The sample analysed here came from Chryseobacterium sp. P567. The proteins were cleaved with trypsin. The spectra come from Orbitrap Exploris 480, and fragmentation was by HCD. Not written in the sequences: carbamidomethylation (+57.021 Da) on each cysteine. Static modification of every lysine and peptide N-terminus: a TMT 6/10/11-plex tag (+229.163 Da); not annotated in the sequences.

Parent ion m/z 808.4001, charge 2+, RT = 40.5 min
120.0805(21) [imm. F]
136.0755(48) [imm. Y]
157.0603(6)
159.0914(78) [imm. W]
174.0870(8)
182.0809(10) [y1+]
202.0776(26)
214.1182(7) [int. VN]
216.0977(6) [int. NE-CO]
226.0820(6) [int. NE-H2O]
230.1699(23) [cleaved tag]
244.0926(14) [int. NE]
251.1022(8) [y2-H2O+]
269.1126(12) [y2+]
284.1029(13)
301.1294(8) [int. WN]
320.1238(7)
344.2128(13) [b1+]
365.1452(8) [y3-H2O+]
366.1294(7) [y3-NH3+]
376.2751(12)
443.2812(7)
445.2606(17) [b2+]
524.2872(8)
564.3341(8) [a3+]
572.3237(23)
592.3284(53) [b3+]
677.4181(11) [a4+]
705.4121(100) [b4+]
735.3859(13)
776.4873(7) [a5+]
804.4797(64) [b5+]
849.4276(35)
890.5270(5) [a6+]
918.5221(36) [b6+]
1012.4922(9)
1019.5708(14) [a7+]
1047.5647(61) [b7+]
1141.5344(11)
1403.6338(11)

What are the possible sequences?
NTFLVNEWNSY
Assignment confidence: near certain

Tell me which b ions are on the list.
b1, b2, b3, b4, b5, b6 and b7.

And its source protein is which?
Uncharacterized protein (EU348_17630, A0A411DRA6, Chryseobacterium indologenes), residues 74 to 84.